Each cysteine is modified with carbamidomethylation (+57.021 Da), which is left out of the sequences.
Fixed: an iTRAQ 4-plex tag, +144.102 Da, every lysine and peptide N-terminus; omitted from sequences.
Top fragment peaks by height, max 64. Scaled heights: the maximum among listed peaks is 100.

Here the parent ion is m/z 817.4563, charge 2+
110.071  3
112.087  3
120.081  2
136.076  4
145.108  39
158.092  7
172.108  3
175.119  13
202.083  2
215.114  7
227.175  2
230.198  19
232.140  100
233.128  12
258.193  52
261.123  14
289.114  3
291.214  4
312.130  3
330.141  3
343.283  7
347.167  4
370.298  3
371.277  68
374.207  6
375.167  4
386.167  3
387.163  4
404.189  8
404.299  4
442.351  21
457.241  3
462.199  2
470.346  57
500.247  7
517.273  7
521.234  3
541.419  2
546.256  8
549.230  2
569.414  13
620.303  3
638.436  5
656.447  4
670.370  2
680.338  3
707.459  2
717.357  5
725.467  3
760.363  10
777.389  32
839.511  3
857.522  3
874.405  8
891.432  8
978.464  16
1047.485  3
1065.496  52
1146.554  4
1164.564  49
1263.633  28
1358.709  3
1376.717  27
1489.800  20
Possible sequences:
  LLVVSSNPYLGDGR, 99%
Chemical formula: C70[13C]3H120N19[15N]O22 | Explained intensity: 92% | Taxon: Mus musculus | Order not shown by the fragments: none
Peaks accounted for: 112.087 R-17 immonium | 136.076 Y immonium | 145.108 tag ion | 158.092 y1-17 | 175.119 y1 | 202.083 internal SN | 215.114 y2-17 | 230.198 a1 | 232.140 y2 | 233.128 internal PY-28 | 258.193 b1 | 261.123 internal PY | 289.114 internal SSN | 330.141 y3-17 | 343.283 a2 | 347.167 y3 | 371.277 b2 | 374.207 internal PYL | 375.167 internal NPY | 386.167 internal SSNP | 387.163 y4-17 | 404.189 y4 | 442.351 a3 | 462.199 internal SNPY | 470.346 b3 | 500.247 y5-17 | 517.273 y5 | 541.419 a4 | 546.256 internal PYLGD | 569.414 b4 | 638.436 b5-18 | 656.447 b5 | 680.338 y6 | 725.467 b6-18 | 760.363 y7-17 | 777.389 y7 | 839.511 b7-18 | 857.522 b7 | 874.405 y8-17 | 891.432 y8 | 978.464 y9 | 1047.485 y10-18 | 1065.496 y10 | 1146.554 y11-18 | 1164.564 y11 | 1263.633 y12 | 1358.709 y13-18 | 1376.717 y13

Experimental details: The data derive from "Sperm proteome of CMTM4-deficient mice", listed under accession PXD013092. This one is from Mus musculus. Sample conditions: material: sperm; itraq mix: Cmtm4 knockout and wild type. Proteolysis: trypsin. The data come from Q Exactive.